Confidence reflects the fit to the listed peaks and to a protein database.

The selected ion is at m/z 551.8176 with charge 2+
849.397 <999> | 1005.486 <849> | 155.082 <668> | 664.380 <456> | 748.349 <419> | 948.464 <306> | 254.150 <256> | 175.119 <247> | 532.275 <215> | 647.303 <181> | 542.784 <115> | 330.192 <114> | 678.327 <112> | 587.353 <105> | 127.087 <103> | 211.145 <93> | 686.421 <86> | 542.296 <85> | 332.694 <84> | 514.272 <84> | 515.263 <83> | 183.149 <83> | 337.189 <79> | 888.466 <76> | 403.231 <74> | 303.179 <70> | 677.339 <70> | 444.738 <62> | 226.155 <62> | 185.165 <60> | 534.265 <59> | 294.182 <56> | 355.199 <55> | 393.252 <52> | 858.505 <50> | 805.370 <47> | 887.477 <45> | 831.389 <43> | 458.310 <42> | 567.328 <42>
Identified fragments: {"y1": 175.119, "y5": 567.328, "y6": 664.380, "y6++": 332.694, "y8-H2O": 858.505}
Potential peptides:
  EPLVPPPTPR (prob. 0.55)
  none of these (prob. 0.45)

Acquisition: Sample species: Mycobacterium tuberculosis H37Rv. Proteins were subjected to digestion with trypsin. Mass spectrometer used: Orbitrap Eclipse.